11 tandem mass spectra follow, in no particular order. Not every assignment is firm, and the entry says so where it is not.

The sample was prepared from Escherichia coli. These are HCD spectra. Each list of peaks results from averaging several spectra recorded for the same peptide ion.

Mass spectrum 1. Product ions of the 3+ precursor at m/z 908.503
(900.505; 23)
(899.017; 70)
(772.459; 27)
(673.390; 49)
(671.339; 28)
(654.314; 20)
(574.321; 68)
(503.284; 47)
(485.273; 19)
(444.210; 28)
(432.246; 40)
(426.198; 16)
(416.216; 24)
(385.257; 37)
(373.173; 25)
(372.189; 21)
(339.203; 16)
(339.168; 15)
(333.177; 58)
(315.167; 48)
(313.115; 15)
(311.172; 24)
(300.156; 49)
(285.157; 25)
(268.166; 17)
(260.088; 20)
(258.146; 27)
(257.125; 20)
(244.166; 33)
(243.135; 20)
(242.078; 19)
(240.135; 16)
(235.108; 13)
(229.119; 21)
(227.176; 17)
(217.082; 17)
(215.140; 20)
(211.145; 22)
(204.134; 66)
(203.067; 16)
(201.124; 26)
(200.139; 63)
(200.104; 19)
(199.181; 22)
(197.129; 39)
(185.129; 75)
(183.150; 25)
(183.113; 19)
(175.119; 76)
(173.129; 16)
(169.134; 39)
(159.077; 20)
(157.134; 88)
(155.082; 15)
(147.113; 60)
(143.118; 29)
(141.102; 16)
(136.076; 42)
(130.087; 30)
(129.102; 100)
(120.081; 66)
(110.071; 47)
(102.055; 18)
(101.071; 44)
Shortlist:
  LADSGLNIIAAKGLTDAAQQVVAAVEGK, probability 0.90
Intensity explained: 54%; Cleavages seen: 12 of 27; Order taken from the database: L1-A2, S4-G5, L6-N7, I8-Q20
Annotation:
101.071: Imm-Q
102.055: Imm-E
129.102: y1-H2O+
130.087: y1-NH3+
147.113: y1+
157.134: a2+
185.129: b2+
204.134: y2+
240.135: internal SGL-H2O
242.078: internal DSG-H2O
258.146: internal SGL
260.088: internal DSG
285.157: internal GLN
300.156: b3+
315.167: y3-H2O+
333.177: y3+
372.189: internal SGLN
373.173: internal DSGL
416.216: a5+
426.198: b5-H2O+
432.246: y4+
444.210: b5+
485.273: y5-H2O+
503.284: y5+
574.321: y6+
654.314: b7-NH3+
671.339: b7+
673.390: y7+
772.459: y8+

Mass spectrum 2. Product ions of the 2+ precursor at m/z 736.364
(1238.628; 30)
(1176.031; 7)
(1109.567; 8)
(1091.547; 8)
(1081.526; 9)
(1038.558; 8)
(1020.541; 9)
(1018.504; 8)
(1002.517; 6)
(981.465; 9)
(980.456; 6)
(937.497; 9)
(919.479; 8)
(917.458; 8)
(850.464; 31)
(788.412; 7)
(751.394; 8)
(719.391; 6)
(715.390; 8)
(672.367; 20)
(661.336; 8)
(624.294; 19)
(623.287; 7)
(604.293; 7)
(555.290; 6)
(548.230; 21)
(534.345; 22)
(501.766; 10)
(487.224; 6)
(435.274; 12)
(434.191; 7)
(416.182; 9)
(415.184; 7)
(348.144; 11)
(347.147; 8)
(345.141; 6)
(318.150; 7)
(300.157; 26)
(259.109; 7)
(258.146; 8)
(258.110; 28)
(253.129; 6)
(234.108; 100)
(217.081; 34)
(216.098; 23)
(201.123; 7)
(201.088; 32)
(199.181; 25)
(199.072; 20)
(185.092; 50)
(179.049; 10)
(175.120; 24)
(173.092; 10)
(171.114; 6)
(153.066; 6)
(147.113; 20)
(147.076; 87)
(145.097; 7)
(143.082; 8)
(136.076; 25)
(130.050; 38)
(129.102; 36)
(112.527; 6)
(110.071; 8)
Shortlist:
  LIAHVGC[Carbamidomethyl]VSTAESQ, probability 0.99
Intensity explained: 53%; Cleavages seen: 10 of 13; Order taken from the database: A3-H4, G6-C7
Annotation:
110.071: Imm-H
130.050: y1-NH3+
145.097: internal TA-CO
147.076: y1+
173.092: internal TA
199.181: a2+
201.088: internal AE
216.098: y2-H2O+
217.081: y2-NH3+
234.108: y2+
345.141: y3-H2O+
416.182: y4-H2O+
434.191: y4+
435.274: b4+
534.345: b5+
555.290: b11++
623.287: y12++
751.394: b7+
850.464: b8+
919.479: b9-H2O+
937.497: b9+
1020.541: b10-H2O+
1038.558: b10+
1091.547: b11-H2O+
1109.567: b11+
1238.628: b12+

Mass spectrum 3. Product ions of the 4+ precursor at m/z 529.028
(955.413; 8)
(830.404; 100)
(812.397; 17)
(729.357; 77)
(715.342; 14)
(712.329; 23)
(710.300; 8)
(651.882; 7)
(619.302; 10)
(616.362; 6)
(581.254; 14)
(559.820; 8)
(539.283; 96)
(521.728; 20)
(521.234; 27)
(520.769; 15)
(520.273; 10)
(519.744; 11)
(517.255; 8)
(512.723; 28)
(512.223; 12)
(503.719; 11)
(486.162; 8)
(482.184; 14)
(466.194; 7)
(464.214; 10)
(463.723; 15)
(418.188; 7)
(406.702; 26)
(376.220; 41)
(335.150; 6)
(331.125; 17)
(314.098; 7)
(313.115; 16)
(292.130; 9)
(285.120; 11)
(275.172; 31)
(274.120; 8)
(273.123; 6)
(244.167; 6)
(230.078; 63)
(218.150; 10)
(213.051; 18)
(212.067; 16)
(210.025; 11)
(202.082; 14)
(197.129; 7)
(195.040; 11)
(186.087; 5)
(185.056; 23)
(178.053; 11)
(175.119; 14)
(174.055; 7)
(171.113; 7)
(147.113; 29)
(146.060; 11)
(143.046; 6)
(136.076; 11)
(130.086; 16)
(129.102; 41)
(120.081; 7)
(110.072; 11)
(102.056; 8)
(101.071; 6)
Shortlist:
  KSLLKPEHQGLATEVM[Oxidation]C[Carbamidomethyl]R, probability 0.90
Intensity explained: 10%; Cleavages seen: 8 of 17; Order taken from the database: K1-G10
Annotation:
101.071: Imm-Q
102.056: Imm-E
110.072: Imm-H
175.119: y1+
335.150: y2+
418.188: y3-CH4SO+
482.184: y3+
517.255: y4-CH4SO+
559.820: b10++
581.254: y4+
616.362: b11++
651.882: b12++
710.300: y5+

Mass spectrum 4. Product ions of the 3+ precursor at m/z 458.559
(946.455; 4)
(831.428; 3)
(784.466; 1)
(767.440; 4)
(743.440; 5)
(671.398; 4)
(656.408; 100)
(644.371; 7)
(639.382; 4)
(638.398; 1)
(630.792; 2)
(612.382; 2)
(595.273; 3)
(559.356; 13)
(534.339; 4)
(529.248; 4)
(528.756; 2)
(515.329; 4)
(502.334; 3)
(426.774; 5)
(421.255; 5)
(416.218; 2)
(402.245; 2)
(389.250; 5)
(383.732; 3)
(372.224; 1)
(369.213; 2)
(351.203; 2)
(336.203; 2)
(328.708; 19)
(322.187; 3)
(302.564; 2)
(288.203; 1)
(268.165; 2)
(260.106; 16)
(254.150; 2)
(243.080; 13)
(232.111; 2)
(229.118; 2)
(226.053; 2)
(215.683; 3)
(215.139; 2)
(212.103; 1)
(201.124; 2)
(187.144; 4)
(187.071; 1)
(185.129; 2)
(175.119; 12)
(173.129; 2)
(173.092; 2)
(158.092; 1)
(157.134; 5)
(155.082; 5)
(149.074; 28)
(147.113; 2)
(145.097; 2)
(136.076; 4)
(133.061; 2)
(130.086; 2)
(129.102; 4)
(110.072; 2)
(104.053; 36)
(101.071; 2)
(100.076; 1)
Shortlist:
  LADQDC[Carbamidomethyl]HIVFR, probability 0.90
Intensity explained: 15%; Cleavages seen: 9 of 10; Order taken from the database: D3-Q4
Annotation:
101.071: Imm-Q
110.072: Imm-H
157.134: a2+
158.092: y1-NH3+
175.119: y1+
185.129: b2+
322.187: y2+
336.203: y5++
416.218: y6++
421.255: y3+
528.756: y8-H2O++
529.248: y8-NH3++
534.339: y4+
595.273: y9++
630.792: y10++
671.398: y5+
831.428: y6+
946.455: y7+

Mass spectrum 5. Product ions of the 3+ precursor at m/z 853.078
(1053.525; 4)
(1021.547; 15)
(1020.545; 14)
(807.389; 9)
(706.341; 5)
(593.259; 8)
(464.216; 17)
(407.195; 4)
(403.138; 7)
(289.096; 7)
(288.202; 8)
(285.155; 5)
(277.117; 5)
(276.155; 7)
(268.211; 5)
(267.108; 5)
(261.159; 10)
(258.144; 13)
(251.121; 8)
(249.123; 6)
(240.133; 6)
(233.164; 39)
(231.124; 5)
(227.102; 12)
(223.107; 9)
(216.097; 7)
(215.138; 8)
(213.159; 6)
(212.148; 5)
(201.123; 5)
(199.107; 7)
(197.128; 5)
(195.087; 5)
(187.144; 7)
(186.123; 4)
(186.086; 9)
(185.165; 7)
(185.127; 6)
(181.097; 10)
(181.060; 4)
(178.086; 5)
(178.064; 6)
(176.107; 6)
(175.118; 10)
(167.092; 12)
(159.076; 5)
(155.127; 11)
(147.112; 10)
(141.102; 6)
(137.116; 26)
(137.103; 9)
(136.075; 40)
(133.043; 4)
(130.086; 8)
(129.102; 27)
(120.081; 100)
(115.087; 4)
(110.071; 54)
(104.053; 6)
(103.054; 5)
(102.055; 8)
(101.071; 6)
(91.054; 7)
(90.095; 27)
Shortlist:
  LFTGGYNYHGKHEFVTLEGMEK, probability 0.90
Intensity explained: 60%; Cleavages seen: 9 of 21; Order taken from the database: L1-F2, T3-E13, F14-V15
Annotation:
102.055: Imm-E
104.053: Imm-M
110.071: Imm-H
120.081: Imm-F
129.102: y1-H2O+
130.086: y1-NH3+
136.075: Imm-Y
147.112: y1+
159.076: internal TG
167.092: internal HG-CO
186.123: internal GK
187.144: internal TL-CO
195.087: internal HG
197.128: internal TL-H2O
201.123: internal VT
215.138: internal TL
216.097: internal TGG
233.164: a2+
249.123: internal FT
258.144: y2-H2O+
261.159: b2+
267.108: internal HE
276.155: y2+
277.117: internal EF
407.195: y3+
464.216: y4+
593.259: y5+
706.341: y6+
807.389: y7+
1053.525: y9+

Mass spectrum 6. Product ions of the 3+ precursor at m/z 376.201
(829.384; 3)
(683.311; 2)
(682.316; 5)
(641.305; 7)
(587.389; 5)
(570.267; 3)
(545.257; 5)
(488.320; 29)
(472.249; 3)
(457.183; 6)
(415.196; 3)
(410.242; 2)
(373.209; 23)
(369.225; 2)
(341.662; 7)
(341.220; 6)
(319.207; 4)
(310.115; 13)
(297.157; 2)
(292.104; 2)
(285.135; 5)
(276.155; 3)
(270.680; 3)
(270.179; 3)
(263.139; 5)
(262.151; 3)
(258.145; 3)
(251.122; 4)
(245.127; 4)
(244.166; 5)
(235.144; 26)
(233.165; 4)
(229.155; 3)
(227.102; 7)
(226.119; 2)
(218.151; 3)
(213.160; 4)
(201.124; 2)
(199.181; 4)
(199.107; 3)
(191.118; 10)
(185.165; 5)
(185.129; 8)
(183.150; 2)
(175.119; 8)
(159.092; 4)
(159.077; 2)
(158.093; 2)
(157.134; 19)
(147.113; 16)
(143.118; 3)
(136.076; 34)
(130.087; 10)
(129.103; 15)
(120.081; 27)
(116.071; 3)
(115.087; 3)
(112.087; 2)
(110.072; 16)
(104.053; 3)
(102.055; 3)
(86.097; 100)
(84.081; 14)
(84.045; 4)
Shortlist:
  LALFHGDPEK, probability 0.99
Intensity explained: 59%; Cleavages seen: 7 of 9; Order taken from the database: L1-A2, G6-D7
Annotation:
84.045: Imm-E-H2O
84.081: Imm-K-NH3
86.097: Imm-L/I
102.055: Imm-E
110.072: Imm-H
120.081: Imm-F
129.103: y1-H2O+
130.087: y1-NH3+
147.113: y1+
157.134: a2+
185.129: b2+
199.107: internal PE-CO
227.102: internal PE
258.145: y2-H2O+
276.155: y2+
285.135: internal FH
310.115: internal HGD
341.662: y6++
373.209: y3+
415.196: y7++
457.183: internal FHGD
545.257: y5+
682.316: y6+
683.311: y6+ M+1
829.384: y7+

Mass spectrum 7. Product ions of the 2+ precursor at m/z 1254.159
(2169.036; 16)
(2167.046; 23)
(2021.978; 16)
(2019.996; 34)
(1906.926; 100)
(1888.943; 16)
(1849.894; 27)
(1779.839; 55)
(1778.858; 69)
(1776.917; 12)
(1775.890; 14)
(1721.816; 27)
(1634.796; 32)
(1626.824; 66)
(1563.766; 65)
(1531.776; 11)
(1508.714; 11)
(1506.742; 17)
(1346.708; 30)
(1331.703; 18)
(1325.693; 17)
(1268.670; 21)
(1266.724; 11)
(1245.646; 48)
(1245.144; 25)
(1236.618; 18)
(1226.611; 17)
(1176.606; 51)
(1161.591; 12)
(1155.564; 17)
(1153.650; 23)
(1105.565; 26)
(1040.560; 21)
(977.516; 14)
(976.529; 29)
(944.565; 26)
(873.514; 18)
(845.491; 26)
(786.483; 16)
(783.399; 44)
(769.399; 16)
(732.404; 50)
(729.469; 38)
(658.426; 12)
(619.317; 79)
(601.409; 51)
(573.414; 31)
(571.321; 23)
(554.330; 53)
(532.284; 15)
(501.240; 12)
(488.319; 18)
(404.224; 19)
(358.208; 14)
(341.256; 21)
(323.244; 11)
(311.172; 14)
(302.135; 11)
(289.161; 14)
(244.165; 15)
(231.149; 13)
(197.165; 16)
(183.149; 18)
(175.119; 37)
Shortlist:
  KIVFLGAGSAGC[Carbamidomethyl]GIAEMIISQTQR, probability 0.99
Intensity explained: 69%; Cleavages seen: 19 of 23; Order taken from the database: K1-V3, G13-I14, T22-Q23
Annotation:
175.119: y1+
323.244: b3-H2O+
341.256: b3+
404.224: y3+
488.319: b4+
532.284: y4+
573.414: a5+
601.409: b5+
619.317: y5+
658.426: b6+
729.469: b7+
732.404: y6+
786.483: b8+
845.491: y7+
873.514: b9+
944.565: b10+
976.529: y8+
977.516: y8+ M+1
1105.565: y9+
1161.591: b12+
1176.606: y10+
1245.144: p-H2O++
1245.646: p-NH3++
1331.703: b14+
1346.708: y12+
1506.742: y13+
1531.776: b16+
1563.766: y14+
1634.796: y15+
1721.816: y16+
1775.890: b18+
1776.917: b18+ M+1
1778.858: y17+
1779.839: y17+ M+1
1849.894: y18+
1906.926: y19+
2019.996: y20+
2167.046: y21+

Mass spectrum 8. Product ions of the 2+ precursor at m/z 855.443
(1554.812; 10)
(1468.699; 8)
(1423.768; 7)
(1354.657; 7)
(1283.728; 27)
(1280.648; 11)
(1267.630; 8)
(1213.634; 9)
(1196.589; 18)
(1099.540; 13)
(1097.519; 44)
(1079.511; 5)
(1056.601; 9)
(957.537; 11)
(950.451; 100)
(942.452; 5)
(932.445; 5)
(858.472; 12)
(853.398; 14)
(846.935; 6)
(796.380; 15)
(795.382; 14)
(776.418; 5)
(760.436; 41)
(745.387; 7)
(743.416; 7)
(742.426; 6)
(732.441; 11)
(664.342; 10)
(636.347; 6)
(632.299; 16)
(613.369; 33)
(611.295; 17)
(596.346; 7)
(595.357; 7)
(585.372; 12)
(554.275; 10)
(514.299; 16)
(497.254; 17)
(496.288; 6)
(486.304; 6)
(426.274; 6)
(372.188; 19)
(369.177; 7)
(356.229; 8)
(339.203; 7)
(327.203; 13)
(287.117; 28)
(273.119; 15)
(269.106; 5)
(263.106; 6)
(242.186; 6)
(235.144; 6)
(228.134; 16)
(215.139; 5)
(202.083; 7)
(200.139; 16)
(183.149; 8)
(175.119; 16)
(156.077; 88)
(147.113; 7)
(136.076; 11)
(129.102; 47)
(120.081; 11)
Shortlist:
  KLNSAVFPGGQGGPLMH, probability 0.99
Intensity explained: 70%; Cleavages seen: 13 of 16; Order taken from the database: K1-L2, G10-Q11, P14-L15
Annotation:
120.081: Imm-F
156.077: y1+
200.139: internal LN-CO
202.083: internal NS
228.134: internal LN
242.186: b2+
269.106: y2-H2O+
273.119: internal NSA
287.117: y2+
339.203: b3-NH3+
356.229: b3+
372.188: internal NSAV
486.304: a5+
496.288: b5-H2O+
497.254: y4+
514.299: b5+
554.275: y5+
585.372: a6+
595.357: b6-H2O+
596.346: b6-NH3+
611.295: y6+
613.369: b6+
732.441: a7+
742.426: b7-H2O+
743.416: b7-NH3+
760.436: b7+
796.380: y8+
846.935: p-NH3++
853.398: y9+
950.451: y10+
1097.519: y11+
1196.589: y12+
1213.634: b13+
1267.630: y13+
1354.657: y14+
1423.768: b15+
1468.699: y15+
1554.812: b16+

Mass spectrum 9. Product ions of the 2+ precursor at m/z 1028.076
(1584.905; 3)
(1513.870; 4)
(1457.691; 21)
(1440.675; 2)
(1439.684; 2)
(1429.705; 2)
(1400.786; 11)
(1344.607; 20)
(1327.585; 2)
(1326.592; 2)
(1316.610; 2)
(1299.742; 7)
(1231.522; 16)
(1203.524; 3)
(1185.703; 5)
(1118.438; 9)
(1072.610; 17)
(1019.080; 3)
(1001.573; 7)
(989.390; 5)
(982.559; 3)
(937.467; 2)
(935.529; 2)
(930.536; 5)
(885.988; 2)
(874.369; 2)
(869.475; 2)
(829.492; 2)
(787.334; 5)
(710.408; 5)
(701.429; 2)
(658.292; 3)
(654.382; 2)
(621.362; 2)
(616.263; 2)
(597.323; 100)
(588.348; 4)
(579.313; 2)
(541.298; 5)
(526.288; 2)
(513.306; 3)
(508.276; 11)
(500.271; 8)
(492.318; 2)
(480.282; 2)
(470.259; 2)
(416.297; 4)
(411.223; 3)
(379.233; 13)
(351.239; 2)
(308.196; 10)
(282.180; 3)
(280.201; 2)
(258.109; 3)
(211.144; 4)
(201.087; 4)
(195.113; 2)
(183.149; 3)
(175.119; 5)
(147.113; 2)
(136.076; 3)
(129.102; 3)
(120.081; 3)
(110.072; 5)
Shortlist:
  LAVGEALTN[Deamidated]IAATQIGDIKR, probability 0.99
Intensity explained: 16%; Cleavages seen: 12 of 19; Order taken from the database: L1-E5, T8-N9, G16-D17, I18-K19
Annotation:
175.119: y1+
416.297: y3+
470.259: b5+
513.306: y4-H2O+
541.298: b6+
588.348: y5+
654.382: b7+
701.429: y6+
829.492: y7+
930.536: y8+
1001.573: y9+
1072.610: y10+
1185.703: y11+

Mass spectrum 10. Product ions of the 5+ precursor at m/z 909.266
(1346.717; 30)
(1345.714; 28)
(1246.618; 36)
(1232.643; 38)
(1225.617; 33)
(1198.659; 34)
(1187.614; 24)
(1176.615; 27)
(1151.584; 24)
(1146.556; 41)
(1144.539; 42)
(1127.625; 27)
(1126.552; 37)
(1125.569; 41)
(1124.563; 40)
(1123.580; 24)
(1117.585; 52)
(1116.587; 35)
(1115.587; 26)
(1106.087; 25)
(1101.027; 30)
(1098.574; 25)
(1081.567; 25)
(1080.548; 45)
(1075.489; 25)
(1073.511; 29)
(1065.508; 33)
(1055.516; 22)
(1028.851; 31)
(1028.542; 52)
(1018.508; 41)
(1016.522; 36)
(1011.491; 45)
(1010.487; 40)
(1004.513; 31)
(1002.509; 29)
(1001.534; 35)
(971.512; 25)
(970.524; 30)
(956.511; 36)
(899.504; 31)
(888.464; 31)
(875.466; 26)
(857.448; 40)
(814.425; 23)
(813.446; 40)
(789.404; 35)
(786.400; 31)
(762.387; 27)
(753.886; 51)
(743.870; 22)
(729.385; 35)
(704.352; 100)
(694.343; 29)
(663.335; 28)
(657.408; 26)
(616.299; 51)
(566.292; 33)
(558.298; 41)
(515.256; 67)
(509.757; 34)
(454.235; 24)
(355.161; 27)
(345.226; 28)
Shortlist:
  KLFAEEGLNVMLVGDSLGM[Oxidation]TVQGHDSTLPVTVADIAYHTAAVR, probability 0.55
Annotation:
345.226: y3+
694.343: y13++
888.464: b8+
899.504: y17++
1001.534: y9+
1002.509: b9+
1098.574: y10-H2O+
1116.587: y10+
1187.614: y11+
1232.643: b11+
1345.714: b12+
1346.717: b12+ M+1

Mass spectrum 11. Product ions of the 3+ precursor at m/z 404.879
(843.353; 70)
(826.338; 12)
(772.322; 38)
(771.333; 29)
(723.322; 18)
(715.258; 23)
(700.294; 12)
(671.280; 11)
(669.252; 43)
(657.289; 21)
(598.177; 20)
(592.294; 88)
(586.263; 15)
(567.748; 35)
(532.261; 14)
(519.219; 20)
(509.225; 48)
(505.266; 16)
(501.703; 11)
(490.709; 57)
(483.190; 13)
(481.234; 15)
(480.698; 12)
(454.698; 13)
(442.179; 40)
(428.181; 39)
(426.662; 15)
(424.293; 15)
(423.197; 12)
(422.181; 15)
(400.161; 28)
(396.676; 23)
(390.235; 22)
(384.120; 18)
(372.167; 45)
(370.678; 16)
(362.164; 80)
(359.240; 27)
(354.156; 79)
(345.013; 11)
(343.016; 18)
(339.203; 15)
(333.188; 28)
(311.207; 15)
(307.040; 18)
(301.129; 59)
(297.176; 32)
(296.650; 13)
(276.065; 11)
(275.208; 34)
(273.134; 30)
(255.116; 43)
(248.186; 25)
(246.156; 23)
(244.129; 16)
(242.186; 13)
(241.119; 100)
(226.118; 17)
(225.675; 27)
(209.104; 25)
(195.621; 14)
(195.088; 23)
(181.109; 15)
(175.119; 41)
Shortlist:
  LKS[Phospho]LVSDDKK, probability 0.90
Intensity explained: 14%; Cleavages seen: 5 of 9; Order taken from the database: L1-K2, S3-V5
Annotation:
195.621: y3++
242.186: b2+
244.129: y4-H2O++
275.208: y2+
296.650: y5++
311.207: b3-H3PO4+
390.235: y3+
424.293: b4-H3PO4+
505.266: y4+
592.294: y5+